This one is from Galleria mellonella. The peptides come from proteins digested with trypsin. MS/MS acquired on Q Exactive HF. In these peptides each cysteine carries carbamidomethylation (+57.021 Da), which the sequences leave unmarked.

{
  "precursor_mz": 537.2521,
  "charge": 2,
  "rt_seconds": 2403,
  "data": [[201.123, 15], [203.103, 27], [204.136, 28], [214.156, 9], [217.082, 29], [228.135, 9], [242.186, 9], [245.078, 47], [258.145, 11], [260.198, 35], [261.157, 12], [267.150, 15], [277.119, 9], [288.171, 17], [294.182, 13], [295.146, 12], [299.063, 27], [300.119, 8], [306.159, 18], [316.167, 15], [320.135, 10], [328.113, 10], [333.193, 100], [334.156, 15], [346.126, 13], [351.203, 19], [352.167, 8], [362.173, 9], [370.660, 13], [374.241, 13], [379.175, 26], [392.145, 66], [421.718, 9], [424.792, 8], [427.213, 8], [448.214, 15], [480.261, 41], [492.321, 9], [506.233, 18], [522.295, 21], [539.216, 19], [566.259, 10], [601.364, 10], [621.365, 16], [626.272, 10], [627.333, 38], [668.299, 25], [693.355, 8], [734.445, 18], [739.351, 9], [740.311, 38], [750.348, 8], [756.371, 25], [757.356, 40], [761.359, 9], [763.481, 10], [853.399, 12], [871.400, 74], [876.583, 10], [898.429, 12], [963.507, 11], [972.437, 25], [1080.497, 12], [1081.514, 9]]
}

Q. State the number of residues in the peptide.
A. Peptide length = 8 residues.

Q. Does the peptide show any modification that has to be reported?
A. No, none.

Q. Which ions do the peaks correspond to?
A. b2 at 203.103, b3-H2O at 300.119, y2-NH3 at 316.167, internal-TDE-H2O at 328.113, y2 at 333.193, internal-TDE at 346.126, internal-DEF at 392.145, y3 at 480.261, internal-DEFF at 539.216, y4 at 627.333, y5-NH3 at 739.351, y5 at 756.371, y6-H2O at 853.399, y6 at 871.400, y7 at 972.437

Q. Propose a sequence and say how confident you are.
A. {"TTDEFFWK": 0.99}

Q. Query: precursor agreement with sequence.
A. The error is +2.9 ppm relative to the theoretical m/z of 537.2506.